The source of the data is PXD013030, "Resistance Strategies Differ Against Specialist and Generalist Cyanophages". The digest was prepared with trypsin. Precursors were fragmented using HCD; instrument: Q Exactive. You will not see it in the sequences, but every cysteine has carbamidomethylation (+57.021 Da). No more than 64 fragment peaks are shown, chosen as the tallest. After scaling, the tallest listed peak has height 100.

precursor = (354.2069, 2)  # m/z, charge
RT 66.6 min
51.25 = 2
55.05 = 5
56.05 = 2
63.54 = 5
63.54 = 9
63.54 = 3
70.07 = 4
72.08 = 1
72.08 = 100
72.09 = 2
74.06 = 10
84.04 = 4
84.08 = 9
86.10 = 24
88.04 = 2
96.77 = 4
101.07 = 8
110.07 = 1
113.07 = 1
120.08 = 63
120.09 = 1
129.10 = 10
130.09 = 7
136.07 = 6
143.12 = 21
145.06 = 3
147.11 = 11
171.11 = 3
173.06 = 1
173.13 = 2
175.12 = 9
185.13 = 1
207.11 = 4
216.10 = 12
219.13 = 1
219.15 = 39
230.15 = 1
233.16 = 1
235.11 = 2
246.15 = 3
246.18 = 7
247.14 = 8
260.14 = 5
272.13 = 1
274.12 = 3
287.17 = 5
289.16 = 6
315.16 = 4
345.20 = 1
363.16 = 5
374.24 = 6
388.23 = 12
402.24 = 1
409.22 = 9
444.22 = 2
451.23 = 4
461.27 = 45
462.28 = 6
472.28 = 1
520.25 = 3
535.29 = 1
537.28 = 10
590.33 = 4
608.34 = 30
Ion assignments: imm. V at 72.08 | imm. K-NH3 at 84.08 | imm. F at 120.08 | y1-H2O at 129.10 | y1-NH3 at 130.09 | internal-AV-CO at 143.12 | internal-SG at 145.06 | y1 at 147.11 | internal-AV at 171.11 | internal-FS-CO at 207.11 | internal-SGA at 216.10 | a2 at 219.15 | internal-FS at 235.11 | y2 at 246.18 | b2 at 247.14 | internal-SGAV at 315.16 | internal-FSGA at 363.16 | y4 at 374.24 | b5-H2O at 444.22 | y5 at 461.27 | y6-H2O at 590.33 | y6 at 608.34
Sequence: VFSGAVK
Reliability: 0.98
Chemical formula: C33H54N8O9
Precursor mass error: -3.0 ppm
Bond coverage: 5 of 6
Observed mass: 706.399 Da